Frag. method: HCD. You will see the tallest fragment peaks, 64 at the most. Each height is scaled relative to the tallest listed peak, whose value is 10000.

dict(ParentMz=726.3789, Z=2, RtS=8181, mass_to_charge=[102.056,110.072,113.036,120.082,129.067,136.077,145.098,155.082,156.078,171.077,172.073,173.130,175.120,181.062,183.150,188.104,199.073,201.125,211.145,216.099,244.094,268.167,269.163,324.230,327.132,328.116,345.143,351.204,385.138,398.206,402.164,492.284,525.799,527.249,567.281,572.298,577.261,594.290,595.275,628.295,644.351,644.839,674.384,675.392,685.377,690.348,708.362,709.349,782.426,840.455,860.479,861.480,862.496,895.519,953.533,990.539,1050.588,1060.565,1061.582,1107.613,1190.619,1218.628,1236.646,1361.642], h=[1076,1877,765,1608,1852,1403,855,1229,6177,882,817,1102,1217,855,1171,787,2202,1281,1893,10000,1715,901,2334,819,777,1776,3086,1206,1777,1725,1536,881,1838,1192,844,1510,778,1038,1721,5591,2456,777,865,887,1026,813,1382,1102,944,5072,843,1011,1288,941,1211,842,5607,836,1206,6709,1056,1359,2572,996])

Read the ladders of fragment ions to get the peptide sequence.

The precursor sits at m/z 726.3789 with charge 2+, so the neutral mass is 1450.743 Da.

y series (read from the C-terminus; start 19.018, water plus a proton):
y1 156.078: +137.060 = H
y2 269.163: +113.085 = L/I
y3 398.206: +129.043 = E
y4 527.249: +129.043 = E
y5 628.295: +101.046 = T
y7 840.455: +212.160 = tentatively L/I + V, order unknown
y8 953.533: +113.078 = L/I
y9 1050.588: +97.055 = P
y10 1107.613: +57.025 = G
y11 1236.646: +129.033 = E
Difference between MH+ and the last y ion: 215.10 = tentatively N + T, or Q + S, order unknown

From the N-terminus, the b series, with one proton (1.007) as its origin:
b2 216.099: +215.092 = tentatively N + T, or Q + S, order unknown
b3 345.143: +129.044 = E
b4 402.164: +57.021 = G

What the steps support is <215.092>EGPL<212.160>TEELH; they leave the rest open. Each L may be isoleucine.

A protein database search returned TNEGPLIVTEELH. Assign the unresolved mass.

- TN: calculated 215.091, observed 215.092
- IV: calculated 212.152, observed 212.160
The whole peptide comes to 1450.730 Da, against 1450.743 measured.

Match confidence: 0.99
Peaks accounted for:
immonium E	102.056
immonium H	110.072
int(GP)	155.082
y1	156.078
int(VT-CO)	173.130
int(PL-CO)	183.150
a2	188.104
b2-NH3	199.073
int(VT)	201.125
int(PL)	211.145
b2	216.099
int(NE)	244.094
int(GPL)	268.167
y2	269.163
int(PLI)	324.230
b3-H2O	327.132
b3-NH3	328.116
b3	345.143
b4-NH3	385.138
y3	398.206
b4	402.164
y9^2+	525.799
y4	527.249
b6-H2O	594.290
b6-NH3	595.275
y5	628.295
b7-NH3	708.362
y6-H2O	709.349
y7	840.455
y8	953.533
y9	1050.588
y10	1107.613
y11	1236.646